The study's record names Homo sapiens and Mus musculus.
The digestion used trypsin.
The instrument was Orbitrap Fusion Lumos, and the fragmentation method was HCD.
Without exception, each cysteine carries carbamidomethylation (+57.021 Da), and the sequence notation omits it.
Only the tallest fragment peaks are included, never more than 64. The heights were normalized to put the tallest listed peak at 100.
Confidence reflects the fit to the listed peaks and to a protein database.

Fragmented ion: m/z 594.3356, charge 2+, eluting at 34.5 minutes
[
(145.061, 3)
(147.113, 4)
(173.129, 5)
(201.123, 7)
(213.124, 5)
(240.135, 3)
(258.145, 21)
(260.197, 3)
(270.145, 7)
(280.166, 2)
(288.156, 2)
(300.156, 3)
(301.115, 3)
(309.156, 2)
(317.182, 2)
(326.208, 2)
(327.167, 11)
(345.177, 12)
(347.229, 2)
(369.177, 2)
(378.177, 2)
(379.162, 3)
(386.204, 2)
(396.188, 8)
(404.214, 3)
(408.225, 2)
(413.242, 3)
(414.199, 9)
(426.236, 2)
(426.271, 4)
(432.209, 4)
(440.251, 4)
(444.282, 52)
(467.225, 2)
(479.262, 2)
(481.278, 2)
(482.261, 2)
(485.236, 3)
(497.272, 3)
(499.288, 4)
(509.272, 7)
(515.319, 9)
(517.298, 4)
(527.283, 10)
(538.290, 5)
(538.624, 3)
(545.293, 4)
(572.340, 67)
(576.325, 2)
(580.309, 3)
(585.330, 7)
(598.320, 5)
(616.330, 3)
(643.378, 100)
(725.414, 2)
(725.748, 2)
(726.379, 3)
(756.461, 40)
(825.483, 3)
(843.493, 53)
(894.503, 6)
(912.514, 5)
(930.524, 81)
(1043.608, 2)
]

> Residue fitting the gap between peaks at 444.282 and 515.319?
The two peaks differ by 71.037; this matches alanine (A), residue mass 71.037.

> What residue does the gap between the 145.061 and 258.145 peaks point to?
For a gap of 113.084, the match is leucine or isoleucine (L/I), with residue mass 113.084.

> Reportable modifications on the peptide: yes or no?
No, none to report.

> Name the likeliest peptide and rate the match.
SGLSSLAGAPSLK
Match probability: 99%

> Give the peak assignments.
y1 147.11 | y2 260.20 | y3 347.23 | y4 444.28 | y5 515.32 | y6 572.34 | y7 643.38 | y8 756.46 | y9 843.49 | y10 930.52 | y11 1043.61 | b2 145.06 | b3 258.15 | b4 345.18 | b5 432.21 | b6 545.29 | b7 616.33 | y4-H2O 426.27 | y9-H2O 825.48 | y9-H2O^2 413.24 | y10-H2O 912.51 | b3-H2O 240.14 | b4-H2O 327.17 | b5-H2O 414.20 | b6-H2O 527.28 | b7-H2O 598.32 | b9-H2O 726.38 | a4 317.18 | a5 404.21 | a6 517.30 | p-H2O^2 585.33 | int(LS-CO) 173.13 | int(LS) 201.12 | int(LSS-H2O) 270.15 | int(LSS) 288.16

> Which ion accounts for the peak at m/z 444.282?
For m/z 444.282, the assignment is y4: the last 4 residues (PSLK), charge 1+.